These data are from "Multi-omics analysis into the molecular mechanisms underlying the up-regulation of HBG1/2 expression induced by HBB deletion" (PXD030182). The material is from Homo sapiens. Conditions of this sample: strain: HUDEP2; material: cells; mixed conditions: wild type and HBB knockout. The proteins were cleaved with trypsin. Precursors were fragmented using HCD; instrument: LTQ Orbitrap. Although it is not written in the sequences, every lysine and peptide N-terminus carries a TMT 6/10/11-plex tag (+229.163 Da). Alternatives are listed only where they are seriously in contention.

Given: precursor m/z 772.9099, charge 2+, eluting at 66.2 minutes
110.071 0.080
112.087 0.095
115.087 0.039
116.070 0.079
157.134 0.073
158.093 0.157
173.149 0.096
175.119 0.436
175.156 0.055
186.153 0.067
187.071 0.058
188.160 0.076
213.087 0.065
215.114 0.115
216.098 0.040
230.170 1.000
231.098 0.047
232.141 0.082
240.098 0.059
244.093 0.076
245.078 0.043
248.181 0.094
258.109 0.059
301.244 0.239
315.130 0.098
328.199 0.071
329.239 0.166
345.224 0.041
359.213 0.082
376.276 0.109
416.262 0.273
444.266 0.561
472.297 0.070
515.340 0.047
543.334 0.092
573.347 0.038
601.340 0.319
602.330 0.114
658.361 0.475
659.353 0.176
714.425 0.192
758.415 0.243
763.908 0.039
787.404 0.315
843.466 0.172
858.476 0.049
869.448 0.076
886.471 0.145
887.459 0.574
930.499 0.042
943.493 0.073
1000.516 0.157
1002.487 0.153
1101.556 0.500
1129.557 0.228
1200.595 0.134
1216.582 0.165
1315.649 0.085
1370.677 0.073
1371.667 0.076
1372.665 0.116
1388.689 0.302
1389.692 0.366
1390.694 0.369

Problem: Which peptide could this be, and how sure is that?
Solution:
* VN[Deamidated]VDEVGGEALGR	99%

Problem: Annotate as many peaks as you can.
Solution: 112.087 = Imm-R-17, 158.093 = y1-17, 175.119 = y1, 187.071 = internal GE, 215.114 = y2-17, 230.170 = tag ion, 232.141 = y2, 240.098 = internal GEA-18, 244.093 = internal GGE, 245.078 = internal DE, 258.109 = internal GEA, 301.244 = a1, 315.130 = internal GGEA, 328.199 = y3-17, 329.239 = b1, 345.224 = y3, 416.262 = y4, 444.266 = b2, 515.340 = a3, 543.334 = b3, 602.330 = y6, 658.361 = b4, 659.353 = y7, 758.415 = y8, 763.908 = precursor-18^2, 787.404 = b5, 858.476 = a6, 869.448 = b6-17, 886.471 = b6, 887.459 = y9, 943.493 = b7, 1000.516 = b8, 1002.487 = y10, 1101.556 = y11, 1129.557 = b9, 1200.595 = b10, 1216.582 = y12

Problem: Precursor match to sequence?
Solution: Error +0.5 ppm vs. calculated m/z 772.9095.